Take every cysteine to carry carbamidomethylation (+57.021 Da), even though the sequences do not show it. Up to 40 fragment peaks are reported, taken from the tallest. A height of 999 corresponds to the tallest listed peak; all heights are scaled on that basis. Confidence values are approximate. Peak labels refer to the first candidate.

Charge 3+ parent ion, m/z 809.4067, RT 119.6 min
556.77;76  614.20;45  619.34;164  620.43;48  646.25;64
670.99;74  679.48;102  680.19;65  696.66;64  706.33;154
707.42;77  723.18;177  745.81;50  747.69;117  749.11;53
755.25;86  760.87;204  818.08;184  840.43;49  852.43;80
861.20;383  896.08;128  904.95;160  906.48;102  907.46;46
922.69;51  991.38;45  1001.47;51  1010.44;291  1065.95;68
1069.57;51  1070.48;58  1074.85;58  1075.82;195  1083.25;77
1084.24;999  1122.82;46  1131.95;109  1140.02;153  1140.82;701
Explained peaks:
619.34: y(5)
706.33: y(6)
906.48: y(8)
1069.57: y(9)
556.77: b(10)++
679.48: b(12)++
760.87: b(13)++
861.20: b(15)++
904.95: b(16)++
1010.44: b(18)++
1140.02: b(20)++
620.43: y(5) 13C
707.42: y(6) 13C
907.46: y(8) 13C
Hits:
- GLFKQPIDNVNMYLSSPNFLE	0.99
Mass error: -0.2 ppm | Share of listed intensity explained: 35% | Backbone bonds with an ion: 7 of 20 | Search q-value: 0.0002 | Order not shown by the fragments: G1-V10, N11-M12, L14-S15, P17-N18, F19-L20

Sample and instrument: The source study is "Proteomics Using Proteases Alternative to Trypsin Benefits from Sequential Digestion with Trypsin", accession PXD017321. Sample source (organism): Schizosaccharomyces pombe OY26. Recorded for this sample: strain: oy26; material: whole cell lysate; extract: in-gel digest with GluC. Enzyme: Glu-C. Tandem mass spectra were obtained on LTQ Orbitrap Elite by means of CID fragmentation. Low-resolution MS/MS; allow 0.5 m/z on fragment masses.